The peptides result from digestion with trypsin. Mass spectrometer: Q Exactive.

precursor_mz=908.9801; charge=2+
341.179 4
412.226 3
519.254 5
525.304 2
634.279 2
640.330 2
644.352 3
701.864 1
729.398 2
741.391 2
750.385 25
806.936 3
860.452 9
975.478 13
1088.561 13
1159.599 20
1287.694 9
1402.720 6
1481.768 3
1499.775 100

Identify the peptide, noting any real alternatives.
{"[Carbamidomethyl]-FLPDKAIDLIDEAGSR": 0.90}

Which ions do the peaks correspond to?
519.254: y5 | 525.304: int(PDKAI) | 634.279: y6 | 640.330: int(PDKAID) | 644.352: y12²⁺ | 701.864: y13²⁺ | 729.398: b6 | 750.385: y14²⁺ | 806.936: y15²⁺ | 860.452: y8 | 975.478: y9 | 1088.561: y10 | 1159.599: y11 | 1287.694: y12 | 1402.720: y13 | 1481.768: b13-NH3 | 1499.775: y14

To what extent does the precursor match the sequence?
Using the theoretical m/z of 908.9756, one obtains an error of +4.9 ppm.

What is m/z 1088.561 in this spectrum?
m/z 1088.561 is assigned as y10, that is, the last 10 residues (IDLIDEAGSR), charge 1+.